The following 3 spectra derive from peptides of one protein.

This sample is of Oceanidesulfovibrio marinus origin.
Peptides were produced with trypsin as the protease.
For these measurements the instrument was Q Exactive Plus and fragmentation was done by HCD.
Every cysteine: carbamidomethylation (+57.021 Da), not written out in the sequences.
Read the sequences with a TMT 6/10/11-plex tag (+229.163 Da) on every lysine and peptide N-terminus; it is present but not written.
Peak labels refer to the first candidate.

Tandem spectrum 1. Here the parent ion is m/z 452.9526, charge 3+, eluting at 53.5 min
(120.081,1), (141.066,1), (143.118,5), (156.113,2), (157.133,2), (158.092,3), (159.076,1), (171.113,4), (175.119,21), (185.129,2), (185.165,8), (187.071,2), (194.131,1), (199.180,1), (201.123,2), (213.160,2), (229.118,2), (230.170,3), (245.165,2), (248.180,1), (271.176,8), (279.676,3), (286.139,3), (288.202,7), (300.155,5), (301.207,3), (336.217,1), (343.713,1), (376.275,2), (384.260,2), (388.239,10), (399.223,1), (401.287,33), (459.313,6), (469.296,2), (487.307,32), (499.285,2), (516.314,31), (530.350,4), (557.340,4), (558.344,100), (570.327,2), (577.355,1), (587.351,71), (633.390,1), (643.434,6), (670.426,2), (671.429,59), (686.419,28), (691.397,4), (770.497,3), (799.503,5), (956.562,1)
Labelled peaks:
- 175.119: y1 +R
- 288.202: y2 +L
- 401.287: y3 +I
- 516.314: y4 +D
- 587.351: y5 +A
- 686.419: y6 +V
- 343.713: y6++
- 799.503: y7 +L
- 301.207: b1 +A
- 388.239: b2 +S
- 487.307: b3 +V
- 558.344: b4 +A
- 671.429: b5 +L
- 770.497: b6 +V
- 956.562: b8 +AD
- 158.092: y1-NH3
- 271.176: y2-NH3
- 384.260: y3-NH3
- 499.285: y4-NH3
- 570.327: y5-NH3
- 469.296: b3-H2O
- 459.313: a3
- 530.350: a4
- 643.434: a5
- 143.118: int VA-CO
- 157.133: int AL-CO
- 159.076: int AD-CO
- 171.113: int VA
- 185.129: int AL
- 185.165: int LV-CO
- 187.071: int AD
- 201.123: int DI-CO
- 213.160: int LV
- 229.118: int DI
- 286.139: int VAD
- 300.155: int ADI
- 399.223: int LVAD
- 230.170: cleaved tag
Shortlist:
* ASVALVADILR [0.99]

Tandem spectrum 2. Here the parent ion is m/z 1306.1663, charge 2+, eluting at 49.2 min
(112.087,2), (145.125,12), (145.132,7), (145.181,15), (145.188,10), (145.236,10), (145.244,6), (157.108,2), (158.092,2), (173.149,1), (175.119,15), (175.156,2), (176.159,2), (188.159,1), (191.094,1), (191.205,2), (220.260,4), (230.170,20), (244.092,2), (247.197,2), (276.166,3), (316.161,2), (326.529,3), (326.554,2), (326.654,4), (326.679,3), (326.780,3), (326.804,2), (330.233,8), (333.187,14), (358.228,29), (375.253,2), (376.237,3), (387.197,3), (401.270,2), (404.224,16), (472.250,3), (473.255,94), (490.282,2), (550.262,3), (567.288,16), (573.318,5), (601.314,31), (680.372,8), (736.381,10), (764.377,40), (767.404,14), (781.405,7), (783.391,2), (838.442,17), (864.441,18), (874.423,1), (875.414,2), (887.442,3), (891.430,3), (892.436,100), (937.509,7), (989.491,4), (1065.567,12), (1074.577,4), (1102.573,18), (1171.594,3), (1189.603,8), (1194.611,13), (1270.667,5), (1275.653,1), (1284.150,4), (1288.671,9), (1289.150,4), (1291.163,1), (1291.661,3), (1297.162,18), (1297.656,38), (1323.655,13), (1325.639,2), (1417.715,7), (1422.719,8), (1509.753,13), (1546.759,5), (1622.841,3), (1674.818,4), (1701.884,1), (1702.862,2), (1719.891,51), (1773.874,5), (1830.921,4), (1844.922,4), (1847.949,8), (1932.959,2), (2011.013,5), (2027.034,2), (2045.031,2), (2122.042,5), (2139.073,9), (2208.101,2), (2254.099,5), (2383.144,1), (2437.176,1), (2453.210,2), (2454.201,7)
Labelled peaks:
- 175.119: y1 +R
- 276.166: y2 +T
- 333.187: y3 +G
- 404.224: y4 +A
- 567.288: y5 +Y
- 680.372: y6 +L
- 767.404: y7 +S
- 838.442: y8 +A
- 937.509: y9 +V
- 1065.567: y10 +Q
- 1194.611: y11 +E
- 1323.655: y12 +E
- 1422.719: y13 +V
- 1509.753: y14 +S
- 1622.841: y15 +L
- 1719.891: y16 +P
- 1847.949: y17 +Q
- 2011.013: y18 +Y
- 2139.073: y19 +Q
- 2254.099: y20 +D
- 358.228: b1 +Q
- 473.255: b2 +D
- 601.314: b3 +Q
- 764.377: b4 +Y
- 892.436: b5 +Q
- 989.491: b6 +P
- 1102.573: b7 +L
- 1189.603: b8 +S
- 1288.671: b9 +V
- 1417.715: b10 +E
- 1546.759: b11 +E
- 1674.818: b12 +Q
- 1773.874: b13 +V
- 1844.922: b14 +A
- 2045.031: b16 +SL
- 2208.101: b17 +Y
- 157.108: y1-H2O
- 158.092: y1-NH3
- 316.161: y3-NH3
- 387.197: y4-NH3
- 550.262: y5-NH3
- 1701.884: y16-H2O
- 1702.862: y16-NH3
- 1830.921: y17-NH3
- 2122.042: y19-NH3
- 874.423: b5-H2O
- 875.414: b5-NH3
- 1171.594: b8-H2O
- 1270.667: b9-H2O
- 2027.034: b16-H2O
- 330.233: a1
- 573.318: a3
- 736.381: a4
- 864.441: a5
- 1074.577: a7
- 1297.162: parent-H2O++
- 1297.656: parent-NH3++
- 244.092: int DQ
- 112.087: imm R-NH3
- 230.170: cleaved tag
Shortlist:
* QDQYQPLSVEEQVASLYAGTR [0.99]

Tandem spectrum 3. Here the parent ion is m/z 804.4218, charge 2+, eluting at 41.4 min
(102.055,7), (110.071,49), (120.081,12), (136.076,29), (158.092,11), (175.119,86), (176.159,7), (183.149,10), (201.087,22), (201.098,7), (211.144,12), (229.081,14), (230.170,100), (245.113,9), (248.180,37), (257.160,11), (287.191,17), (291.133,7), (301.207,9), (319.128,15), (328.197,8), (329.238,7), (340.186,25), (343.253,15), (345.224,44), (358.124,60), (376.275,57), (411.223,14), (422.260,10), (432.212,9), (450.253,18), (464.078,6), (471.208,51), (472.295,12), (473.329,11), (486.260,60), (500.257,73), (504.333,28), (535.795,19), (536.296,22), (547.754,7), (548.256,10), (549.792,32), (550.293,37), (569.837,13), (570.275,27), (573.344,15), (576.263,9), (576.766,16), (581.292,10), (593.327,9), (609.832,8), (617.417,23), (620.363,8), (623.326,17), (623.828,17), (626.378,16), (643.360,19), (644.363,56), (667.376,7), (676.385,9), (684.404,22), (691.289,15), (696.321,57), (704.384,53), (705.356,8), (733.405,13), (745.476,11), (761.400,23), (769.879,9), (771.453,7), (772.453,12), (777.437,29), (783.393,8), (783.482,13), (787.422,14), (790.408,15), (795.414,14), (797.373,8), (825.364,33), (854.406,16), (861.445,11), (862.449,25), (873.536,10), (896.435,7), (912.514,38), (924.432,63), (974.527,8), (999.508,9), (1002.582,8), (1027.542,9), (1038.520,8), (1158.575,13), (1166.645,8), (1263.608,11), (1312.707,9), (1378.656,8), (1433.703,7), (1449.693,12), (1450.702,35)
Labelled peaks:
- 175.119: y1 +R
- 345.224: y3 +AV
- 684.404: y6 +PLE
- 912.514: y8 +EV
- 1027.542: y9 +D
- 1158.575: y10 +M
- 287.191: b1 +G
- 450.253: b2 +Y
- 581.292: b3 +M
- 696.321: b4 +D
- 825.364: b5 +E
- 924.432: b6 +V
- 1263.608: b9 +PLE
- 158.092: y1-NH3
- 257.160: y2-NH3
- 328.197: y3-NH3
- 667.376: y6-NH3
- 422.260: a2
- 797.373: a5
- 896.435: a6
- 795.414: parent-H2O++
- 340.186: int PLE
- 411.223: int PLEA
- 102.055: imm E
- 136.076: imm Y
- 230.170: cleaved tag
Shortlist:
* GYMDEVPLEAVR [0.99]

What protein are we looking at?
ATP synthase subunit alpha (atpA, A0A6P1ZNI9).

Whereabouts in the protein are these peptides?
ASVALVADILR (203-213), QDQYQPLSVEEQVASLYAGTR (422-442), GYMDEVPLEAVR (443-454).

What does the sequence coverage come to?
Coverage by residue: 44 of 502 (9%).